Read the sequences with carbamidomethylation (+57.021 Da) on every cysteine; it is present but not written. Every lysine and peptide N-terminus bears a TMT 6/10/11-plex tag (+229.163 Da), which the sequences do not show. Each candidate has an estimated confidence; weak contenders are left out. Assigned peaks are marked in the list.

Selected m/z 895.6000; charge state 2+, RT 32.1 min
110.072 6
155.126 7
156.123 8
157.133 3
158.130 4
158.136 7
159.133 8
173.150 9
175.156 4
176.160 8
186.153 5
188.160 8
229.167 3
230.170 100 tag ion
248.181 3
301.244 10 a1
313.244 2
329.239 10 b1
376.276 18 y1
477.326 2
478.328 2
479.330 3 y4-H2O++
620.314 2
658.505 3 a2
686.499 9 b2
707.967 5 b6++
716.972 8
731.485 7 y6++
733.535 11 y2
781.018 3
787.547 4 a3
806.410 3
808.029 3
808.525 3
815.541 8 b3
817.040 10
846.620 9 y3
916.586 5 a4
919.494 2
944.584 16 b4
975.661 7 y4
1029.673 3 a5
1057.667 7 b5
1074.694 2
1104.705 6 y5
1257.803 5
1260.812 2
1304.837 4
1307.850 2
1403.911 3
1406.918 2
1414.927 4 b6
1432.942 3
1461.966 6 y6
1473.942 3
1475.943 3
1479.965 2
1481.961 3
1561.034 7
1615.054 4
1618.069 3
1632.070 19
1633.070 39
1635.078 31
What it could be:
#1 VKEEIKK: 99%
Modifications: only the fixed ones
Precursor error: +0.3 ppm
Observed mass: 1789.185 Da
Residues the ladder does not order: none

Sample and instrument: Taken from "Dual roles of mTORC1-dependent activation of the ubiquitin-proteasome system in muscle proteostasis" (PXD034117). The biological material was derived from Mus musculus. The sample: material: skeletal muscle. Enzyme used for proteolysis: trypsin. The instrument in this experiment was Q Exactive HF.